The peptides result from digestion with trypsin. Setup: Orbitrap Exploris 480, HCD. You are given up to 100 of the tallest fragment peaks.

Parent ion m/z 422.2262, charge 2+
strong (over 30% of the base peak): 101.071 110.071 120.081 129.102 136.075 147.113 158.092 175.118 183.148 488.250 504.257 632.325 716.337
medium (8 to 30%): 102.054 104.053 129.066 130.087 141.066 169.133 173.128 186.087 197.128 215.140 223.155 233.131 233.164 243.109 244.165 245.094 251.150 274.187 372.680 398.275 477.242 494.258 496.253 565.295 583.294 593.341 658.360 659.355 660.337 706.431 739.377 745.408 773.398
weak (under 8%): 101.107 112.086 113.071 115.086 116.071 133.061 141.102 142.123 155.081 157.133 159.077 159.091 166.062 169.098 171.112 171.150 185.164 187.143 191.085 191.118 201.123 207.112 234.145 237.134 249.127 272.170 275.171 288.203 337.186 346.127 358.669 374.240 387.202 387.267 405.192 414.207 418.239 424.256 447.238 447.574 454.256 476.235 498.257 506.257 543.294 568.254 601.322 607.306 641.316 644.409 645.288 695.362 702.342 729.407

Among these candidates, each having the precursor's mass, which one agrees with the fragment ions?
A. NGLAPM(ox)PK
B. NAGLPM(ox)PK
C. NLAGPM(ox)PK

The answer is B, NAGLPM(ox)PK.

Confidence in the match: 90%
Fragment ions: 129.10 = y1-H2O, 147.11 = y1, 488.25 = y4, 158.09 = a2, 186.09 = b2, 658.36 = y6, 130.09 = y1-NH3, 244.17 = y2, 104.05 = imm. M, 243.11 = b3, 424.26 = y4-CH4SO, 101.11 = imm. K